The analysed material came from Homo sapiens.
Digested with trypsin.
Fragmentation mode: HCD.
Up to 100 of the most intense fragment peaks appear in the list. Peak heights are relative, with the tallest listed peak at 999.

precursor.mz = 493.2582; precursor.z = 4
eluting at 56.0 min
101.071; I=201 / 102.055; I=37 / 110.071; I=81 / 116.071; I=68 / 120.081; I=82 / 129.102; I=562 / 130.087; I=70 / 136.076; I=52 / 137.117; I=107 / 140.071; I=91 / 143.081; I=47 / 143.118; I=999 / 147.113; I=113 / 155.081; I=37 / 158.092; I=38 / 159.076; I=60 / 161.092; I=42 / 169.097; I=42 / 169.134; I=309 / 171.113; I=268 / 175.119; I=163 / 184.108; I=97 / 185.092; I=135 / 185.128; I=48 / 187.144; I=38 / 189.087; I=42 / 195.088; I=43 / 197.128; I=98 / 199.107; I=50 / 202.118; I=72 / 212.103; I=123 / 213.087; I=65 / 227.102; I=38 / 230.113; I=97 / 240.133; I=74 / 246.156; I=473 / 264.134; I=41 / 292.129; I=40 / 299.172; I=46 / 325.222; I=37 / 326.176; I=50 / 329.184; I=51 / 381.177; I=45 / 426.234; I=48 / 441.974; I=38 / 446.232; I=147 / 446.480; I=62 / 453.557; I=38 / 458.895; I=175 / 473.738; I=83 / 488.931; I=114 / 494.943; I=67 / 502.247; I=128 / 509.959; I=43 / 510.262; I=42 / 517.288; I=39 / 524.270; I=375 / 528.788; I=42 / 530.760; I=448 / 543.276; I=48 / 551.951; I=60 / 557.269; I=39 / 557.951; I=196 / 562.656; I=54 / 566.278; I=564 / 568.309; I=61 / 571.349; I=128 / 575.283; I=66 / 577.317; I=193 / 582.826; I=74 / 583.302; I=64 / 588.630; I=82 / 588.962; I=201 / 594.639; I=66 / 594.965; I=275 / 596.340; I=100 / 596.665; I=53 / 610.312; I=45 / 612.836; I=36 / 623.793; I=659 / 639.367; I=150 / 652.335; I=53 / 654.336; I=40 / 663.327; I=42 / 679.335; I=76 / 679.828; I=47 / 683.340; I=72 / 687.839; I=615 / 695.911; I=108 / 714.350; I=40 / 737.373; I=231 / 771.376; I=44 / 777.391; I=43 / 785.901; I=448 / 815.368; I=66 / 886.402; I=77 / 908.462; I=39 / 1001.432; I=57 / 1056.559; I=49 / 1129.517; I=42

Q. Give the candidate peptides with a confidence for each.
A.
1. GLQTPVKDAGGGTGREAEAR - 0.99

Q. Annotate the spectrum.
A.
  101.071 immonium Q
  102.055 immonium E
  143.118 a2
  158.092 y1-NH3
  159.076 internal-GT
  169.134 internal-PV-CO
  171.113 b2
  175.119 y1
  197.128 internal-PV
  199.107 internal-TP
  202.118 internal-QT-CO
  212.103 internal-QT-H2O
  230.113 internal-QT
  246.156 y2
  299.172 b3
  325.222 internal-PVK
  426.234 internal-QTPV
  446.232 y4
  458.895 y14+++
  473.738 y9++
  502.247 y10++
  524.270 y16+++
  530.760 y11++
  557.269 y5-H2O
  557.951 y17+++
  566.278 y12++
  568.309 internal-PVKDAG
  575.283 y5
  596.340 b6
  623.793 y13++
  687.839 y14++
  714.350 y6-NH3
  737.373 y15++
  771.376 y7-NH3
  777.391 y16-NH3++
  785.901 y16++

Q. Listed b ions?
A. b2, b3 and b6.